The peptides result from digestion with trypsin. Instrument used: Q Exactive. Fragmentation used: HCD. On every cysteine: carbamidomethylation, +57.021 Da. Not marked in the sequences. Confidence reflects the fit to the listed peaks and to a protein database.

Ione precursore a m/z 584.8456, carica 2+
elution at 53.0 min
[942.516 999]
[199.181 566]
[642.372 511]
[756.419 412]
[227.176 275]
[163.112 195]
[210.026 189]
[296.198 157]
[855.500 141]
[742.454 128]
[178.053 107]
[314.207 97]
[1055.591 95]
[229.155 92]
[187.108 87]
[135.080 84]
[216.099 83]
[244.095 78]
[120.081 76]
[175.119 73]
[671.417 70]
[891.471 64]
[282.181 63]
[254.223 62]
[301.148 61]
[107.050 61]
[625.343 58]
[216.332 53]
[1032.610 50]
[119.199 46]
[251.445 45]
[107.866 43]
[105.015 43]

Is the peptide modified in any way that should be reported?
No, there is none to report.

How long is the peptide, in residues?
It contains 10 residues.

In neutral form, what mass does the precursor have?
The calculation (m/z − 1.00728) × 2 returns 1167.677 Da.

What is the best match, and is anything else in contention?
LLSVNPWLAR
Certainty: 0.99
Lower-ranked matches: none found

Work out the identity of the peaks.
942.516 y(8); 199.181 a(2); 642.372 y(5); 756.419 y(6); 227.176 b(2); 296.198 b(3)-H2O; 314.207 b(3); 1055.591 y(9); 187.108 internal-SV; 175.119 y(1); 301.148 internal-SVN; 625.343 y(5)-NH3

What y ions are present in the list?
y1, y5, y6, y8 and y9.

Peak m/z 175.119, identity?
The peak at m/z 175.119 belongs to y(1), i.e. the last residue (R), charge 1+.